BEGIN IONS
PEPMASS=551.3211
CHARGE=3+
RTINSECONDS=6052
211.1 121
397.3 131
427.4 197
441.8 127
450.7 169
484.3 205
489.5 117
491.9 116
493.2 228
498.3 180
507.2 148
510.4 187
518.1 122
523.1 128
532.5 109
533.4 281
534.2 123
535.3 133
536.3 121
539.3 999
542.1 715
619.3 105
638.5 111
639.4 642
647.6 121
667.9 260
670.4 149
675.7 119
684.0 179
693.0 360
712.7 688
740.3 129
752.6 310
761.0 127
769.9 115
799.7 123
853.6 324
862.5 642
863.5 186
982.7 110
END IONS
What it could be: {"LK[Label:13C(6)15N(2)]TFTAETLELLEK[Label:13C(6)15N(2)]": "99%"}
Molecular formula: C63[13C]12H126N12[15N]4O24
Monoisotopic mass: 1650.9415 Da
Explained intensity: 36%
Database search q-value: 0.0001
Neutral mass: 1650.941 Da
Order not shown by the fragments: K2-F4, T5-A6, L12-K14
Annotated peaks:
m/z 397.3: y3 +LEK[Label:13C(6)15N(2)]
m/z 510.4: y4 +L
m/z 639.4: y5 +E
m/z 752.6: y6 +L
m/z 853.6: y7 +T
m/z 427.4: y7++
m/z 982.7: y8 +E
m/z 491.9: y8++
m/z 769.9: y13++
m/z 498.3: b4
m/z 670.4: b6 +TA
m/z 799.7: b7 +E
m/z 450.7: b8++ +T
m/z 507.2: b9++ +L
m/z 693.0: y12-H2O++
m/z 441.8: b8-H2O++

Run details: The sample was taken from Staphylococcus aureus subsp. aureus str. Newman. Protein cleavage by trypsin. Spectra were acquired by CID fragmentation. Low-resolution MS/MS; allow 0.5 m/z on fragment masses.